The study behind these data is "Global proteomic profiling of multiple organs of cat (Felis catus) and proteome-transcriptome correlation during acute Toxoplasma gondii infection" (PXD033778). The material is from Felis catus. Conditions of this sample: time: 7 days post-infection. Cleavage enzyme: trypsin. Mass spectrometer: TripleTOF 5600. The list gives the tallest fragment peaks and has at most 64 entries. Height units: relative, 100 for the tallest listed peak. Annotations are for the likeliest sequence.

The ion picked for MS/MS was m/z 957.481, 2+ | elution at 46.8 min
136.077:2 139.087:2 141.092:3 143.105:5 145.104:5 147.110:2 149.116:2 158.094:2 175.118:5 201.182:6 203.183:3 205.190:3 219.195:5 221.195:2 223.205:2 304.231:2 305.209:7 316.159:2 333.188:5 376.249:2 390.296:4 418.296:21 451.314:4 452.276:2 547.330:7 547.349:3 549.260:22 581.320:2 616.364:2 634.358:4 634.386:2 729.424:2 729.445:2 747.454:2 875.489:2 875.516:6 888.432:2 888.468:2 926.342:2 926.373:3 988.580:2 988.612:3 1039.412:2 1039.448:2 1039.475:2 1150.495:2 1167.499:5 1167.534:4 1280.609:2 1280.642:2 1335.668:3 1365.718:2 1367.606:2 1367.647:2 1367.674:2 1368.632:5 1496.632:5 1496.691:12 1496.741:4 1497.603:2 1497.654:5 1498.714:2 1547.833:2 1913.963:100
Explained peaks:
mz,ion
175.118,y1 +R
333.188,y3 +TG
549.260,y5 +SE
926.373,y8 +MMD
1039.448,y9 +L
1167.499,y10 +Q
1280.609,y11 +I
1367.647,y12 +S
1496.691,y13 +E
418.296,b1 +[iTRAQ8plex]-I
547.330,b2 +E
747.454,b4 +SI
875.516,b5 +Q
988.612,b6 +L
1365.718,b9 +MMD
158.094,y1-NH3
316.159,y3-NH3
1150.495,y10-NH3
616.364,b3-H2O
729.445,b4-H2O
390.296,a1
1913.963,precursor
Sequence: [iTRAQ8plex]-IESIQLMMDSETGR
Chance of being right: 0.99
Other possibilities: -
Mods: an iTRAQ 8-plex tag on the N-terminus; Chemical formula: C72[13C]7H136N21[15N]O28S2; Calculated monoisotopic mass: 1912.9541 Da; Matched intensity: 63%; Bond coverage: 9 of 13; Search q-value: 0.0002; Source protein: RRM domain-containing protein (RBM39, A0ABI7ZV41); Position in protein: 276-289; Organism: Felis catus